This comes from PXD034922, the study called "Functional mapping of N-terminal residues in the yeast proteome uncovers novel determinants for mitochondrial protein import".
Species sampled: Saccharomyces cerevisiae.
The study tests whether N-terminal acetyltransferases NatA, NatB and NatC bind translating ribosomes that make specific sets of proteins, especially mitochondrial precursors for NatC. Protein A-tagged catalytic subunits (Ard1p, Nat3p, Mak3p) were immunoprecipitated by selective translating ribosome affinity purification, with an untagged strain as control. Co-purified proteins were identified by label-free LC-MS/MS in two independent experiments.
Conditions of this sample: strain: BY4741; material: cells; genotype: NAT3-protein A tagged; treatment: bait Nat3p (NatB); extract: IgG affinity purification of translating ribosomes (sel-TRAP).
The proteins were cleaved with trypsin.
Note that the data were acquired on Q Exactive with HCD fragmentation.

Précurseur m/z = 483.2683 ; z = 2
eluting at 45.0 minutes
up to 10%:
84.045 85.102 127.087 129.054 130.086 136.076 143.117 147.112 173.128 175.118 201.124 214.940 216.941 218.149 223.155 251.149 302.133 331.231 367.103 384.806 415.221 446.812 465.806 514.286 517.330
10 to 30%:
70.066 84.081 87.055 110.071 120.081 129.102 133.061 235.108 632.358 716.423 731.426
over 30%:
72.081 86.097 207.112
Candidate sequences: {"SFVDSVIAK": 0.99}
PTMs: none
Elemental formula: C44H72N10O14
Error: -0.9 ppm
Backbone bonds with an ion: 6 of 8
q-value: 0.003
Taxon: Saccharomyces cerevisiae
Measured neutral mass: 964.522 Da
Order taken from the database: S1-F2, S5-V6
Fragment matches: 147.11 -> y1 | 218.15 -> y2 | 331.23 -> y3 | 517.33 -> y5 | 632.36 -> y6 | 731.43 -> y7 | 235.11 -> b2 | 129.10 -> y1-18 | 130.09 -> y1-17 | 201.12 -> y2-17 | 207.11 -> a2 | 302.13 -> VDS internal | 72.08 -> imm. V | 84.08 -> imm. K-17 | 86.10 -> imm. L/I | 120.08 -> imm. F